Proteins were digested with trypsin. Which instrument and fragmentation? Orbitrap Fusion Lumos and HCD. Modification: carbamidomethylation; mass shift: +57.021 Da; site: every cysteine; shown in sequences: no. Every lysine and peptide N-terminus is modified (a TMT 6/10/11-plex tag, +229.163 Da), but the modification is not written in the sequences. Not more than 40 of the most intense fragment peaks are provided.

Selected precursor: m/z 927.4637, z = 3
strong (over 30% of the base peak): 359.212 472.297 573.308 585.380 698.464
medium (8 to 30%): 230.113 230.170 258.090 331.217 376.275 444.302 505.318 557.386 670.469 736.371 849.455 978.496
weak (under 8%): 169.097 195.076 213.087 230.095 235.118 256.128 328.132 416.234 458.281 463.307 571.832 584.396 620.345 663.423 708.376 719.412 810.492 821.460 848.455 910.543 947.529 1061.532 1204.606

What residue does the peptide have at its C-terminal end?
Lysine, written K.

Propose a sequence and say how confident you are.
1. EVDYLETQNPASPCVEVDEK (99%)

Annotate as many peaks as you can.
359.21 is b1 | 573.31 is b3 | 736.37 is b4 | 230.17 is tag ion | 849.46 is b5 | 505.32 is y2 | 331.22 is a1 | 978.50 is b6 | 376.28 is y1 | 719.41 is y4 | 620.35 is y3 | 848.46 is y5 | 1204.61 is y8 | 458.28 is b2 | 1061.53 is b7-18 | 947.53 is y6 | 256.13 is int. PAS | 708.38 is a4 | 821.46 is a5